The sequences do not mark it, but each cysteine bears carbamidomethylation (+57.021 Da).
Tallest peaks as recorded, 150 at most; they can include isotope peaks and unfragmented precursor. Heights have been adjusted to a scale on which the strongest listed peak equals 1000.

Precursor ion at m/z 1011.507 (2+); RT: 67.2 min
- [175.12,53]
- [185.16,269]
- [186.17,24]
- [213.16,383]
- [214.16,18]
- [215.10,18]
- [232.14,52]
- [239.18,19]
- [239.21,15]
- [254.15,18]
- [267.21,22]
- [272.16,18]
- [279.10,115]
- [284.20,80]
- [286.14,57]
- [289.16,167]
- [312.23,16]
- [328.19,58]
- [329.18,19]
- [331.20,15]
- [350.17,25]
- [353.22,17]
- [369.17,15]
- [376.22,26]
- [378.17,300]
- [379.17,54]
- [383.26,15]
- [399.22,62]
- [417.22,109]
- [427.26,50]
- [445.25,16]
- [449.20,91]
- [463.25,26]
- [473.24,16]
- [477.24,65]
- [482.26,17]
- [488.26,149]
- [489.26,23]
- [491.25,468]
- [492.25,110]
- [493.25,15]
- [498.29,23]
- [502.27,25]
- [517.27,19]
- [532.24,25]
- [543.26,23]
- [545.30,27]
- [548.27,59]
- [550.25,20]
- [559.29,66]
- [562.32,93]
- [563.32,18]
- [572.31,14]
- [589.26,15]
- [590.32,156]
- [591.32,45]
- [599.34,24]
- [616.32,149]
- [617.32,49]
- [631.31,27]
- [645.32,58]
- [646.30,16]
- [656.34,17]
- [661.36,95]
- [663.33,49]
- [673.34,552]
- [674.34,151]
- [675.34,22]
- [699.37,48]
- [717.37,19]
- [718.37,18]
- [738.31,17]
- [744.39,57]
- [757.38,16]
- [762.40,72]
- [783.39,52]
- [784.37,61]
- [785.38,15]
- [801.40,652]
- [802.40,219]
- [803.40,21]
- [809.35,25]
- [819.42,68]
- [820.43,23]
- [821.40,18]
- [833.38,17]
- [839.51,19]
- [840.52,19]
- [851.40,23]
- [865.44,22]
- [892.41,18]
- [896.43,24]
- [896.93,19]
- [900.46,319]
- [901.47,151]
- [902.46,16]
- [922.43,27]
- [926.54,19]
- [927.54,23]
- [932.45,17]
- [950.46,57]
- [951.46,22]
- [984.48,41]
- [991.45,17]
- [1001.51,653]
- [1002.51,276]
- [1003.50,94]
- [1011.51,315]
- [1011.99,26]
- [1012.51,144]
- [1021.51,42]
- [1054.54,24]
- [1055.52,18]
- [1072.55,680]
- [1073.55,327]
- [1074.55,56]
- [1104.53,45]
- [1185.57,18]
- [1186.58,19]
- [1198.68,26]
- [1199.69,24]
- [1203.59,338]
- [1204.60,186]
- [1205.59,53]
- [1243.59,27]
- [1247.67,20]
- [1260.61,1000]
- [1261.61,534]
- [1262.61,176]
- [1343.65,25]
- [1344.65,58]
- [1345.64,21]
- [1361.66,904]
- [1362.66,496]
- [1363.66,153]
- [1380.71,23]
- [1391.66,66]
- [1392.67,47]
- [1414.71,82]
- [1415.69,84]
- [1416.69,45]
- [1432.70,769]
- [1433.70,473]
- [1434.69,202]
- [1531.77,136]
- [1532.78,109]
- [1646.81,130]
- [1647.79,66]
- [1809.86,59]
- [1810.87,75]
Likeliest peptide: LVYDVATGMATVQGGAAQGGR (prob. 0.99)
PTMs: none | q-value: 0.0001 | Precursor neutral mass: 2020.999 Da | Order not fixed by the main ion series: L1-V2
Peak identities:
175.12  y1
232.14  y2
289.16  y3
417.22  y4
488.26  y5
559.29  y6
616.32  y7
673.34  y8
801.40  y9
900.46  y10
1001.51  y11
1072.55  y12
1203.59  y13
1260.61  y14
1361.66  y15
1432.70  y16
1531.77  y17
1646.81  y18
1809.86  y19
213.16  b2
376.22  b3
491.25  b4
590.32  b5
661.36  b6
762.40  b7
819.42  b8
950.46  b9
1021.51  b10
784.37  y9-17
984.48  y11-17
1054.54  y12-18
1055.52  y12-17
1185.57  y13-18
1243.59  y14-17
1343.65  y15-18
757.38  y17-18^2
896.43  y19-18^2
473.24  b4-18
572.31  b5-18
744.39  b7-18
932.45  b9-18
1003.50  b10-18
1104.53  b11-18
185.16  a2
463.25  a4
562.32  a5
1011.51  precursor^2
215.10  internal-DV
254.15  internal-VAT-18
272.16  internal-VAT
279.10  internal-YD
286.14  internal-DVA
329.18  internal-TVQ
378.17  internal-VYD
477.24  internal-VYDV
186.17  a2 isotope
214.16  b2 isotope
379.17  internal-VYD isotope
489.26  y5 isotope
492.25  b4 isotope
493.25  b4 2nd isotope
591.32  b5 isotope
617.32  y7 isotope
674.34  y8 isotope
675.34  y8 2nd isotope
785.38  y9-17 isotope
802.40  y9 isotope
803.40  y9 2nd isotope
820.43  b8 isotope
896.93  y19-18^2 isotope
901.47  y10 isotope
902.46  y10 2nd isotope
951.46  b9 isotope
1002.51  y11 isotope
1073.55  y12 isotope
1074.55  y12 2nd isotope
1186.58  y13-18 isotope
1204.60  y13 isotope
1205.59  y13 2nd isotope
1261.61  y14 isotope
1262.61  y14 2nd isotope
1362.66  y15 isotope
1363.66  y15 2nd isotope
1433.70  y16 isotope
1532.78  y17 isotope
1810.87  y19 isotope

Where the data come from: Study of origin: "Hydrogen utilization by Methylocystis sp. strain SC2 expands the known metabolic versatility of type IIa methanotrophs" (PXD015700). Derived from Methylocystis hydrogenophila. Peptides were generated by digestion with trypsin. Spectra from Q Exactive.